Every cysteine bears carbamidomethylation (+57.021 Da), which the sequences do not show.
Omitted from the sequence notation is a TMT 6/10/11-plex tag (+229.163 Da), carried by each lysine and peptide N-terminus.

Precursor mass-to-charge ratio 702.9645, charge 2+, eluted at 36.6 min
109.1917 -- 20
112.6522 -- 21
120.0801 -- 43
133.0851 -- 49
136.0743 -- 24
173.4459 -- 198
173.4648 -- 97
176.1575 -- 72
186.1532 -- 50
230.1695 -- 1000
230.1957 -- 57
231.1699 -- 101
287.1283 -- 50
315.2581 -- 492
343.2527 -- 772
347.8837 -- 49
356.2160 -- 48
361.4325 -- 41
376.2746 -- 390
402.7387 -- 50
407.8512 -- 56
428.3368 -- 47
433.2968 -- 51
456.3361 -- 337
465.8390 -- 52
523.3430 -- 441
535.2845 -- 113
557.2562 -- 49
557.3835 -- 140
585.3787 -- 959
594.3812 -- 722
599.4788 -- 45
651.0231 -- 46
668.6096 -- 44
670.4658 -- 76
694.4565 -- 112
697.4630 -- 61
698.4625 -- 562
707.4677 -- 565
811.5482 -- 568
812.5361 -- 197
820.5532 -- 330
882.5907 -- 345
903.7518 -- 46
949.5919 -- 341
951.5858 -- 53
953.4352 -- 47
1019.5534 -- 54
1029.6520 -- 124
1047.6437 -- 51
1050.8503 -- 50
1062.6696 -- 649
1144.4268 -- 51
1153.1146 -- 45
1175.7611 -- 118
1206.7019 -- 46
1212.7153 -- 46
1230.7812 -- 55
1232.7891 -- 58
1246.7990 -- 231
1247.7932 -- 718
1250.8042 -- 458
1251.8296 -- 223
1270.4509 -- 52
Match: ILEILAFK
Reliability: 0.99
Chemical formula: C63[13C]8H119N11[15N]2O15 | Precursor mass error: -0.9 ppm | Intensity explained: 69% | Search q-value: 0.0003 | Protein: U1 small nuclear ribonucleoprotein A (U1A, Q39244) | Residues: 48-55 | Precursor neutral mass: 1403.914 Da | Order taken from the database: none
Peak identities:
intact tag	230.1695
b3	585.3787
b1	343.2527
y3	594.3812
y7	1062.6696
b5	811.5482
y4	707.4677
b4	698.4625
a1	315.2581
y2	523.3430
y1	376.2746
b6	882.5907
y6	949.5919
b2	456.3361
y5	820.5532
a3	557.3835
b7	1029.6520
prec-NH3 2+	694.4565
a4	670.4658
internal LEI	356.2160
a2	428.3368
Imm-F	120.0801

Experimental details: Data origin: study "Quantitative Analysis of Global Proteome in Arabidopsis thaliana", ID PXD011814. Sampled organism(s): Arabidopsis thaliana. Protease for the digest: trypsin. Instrument: Q Exactive, HCD.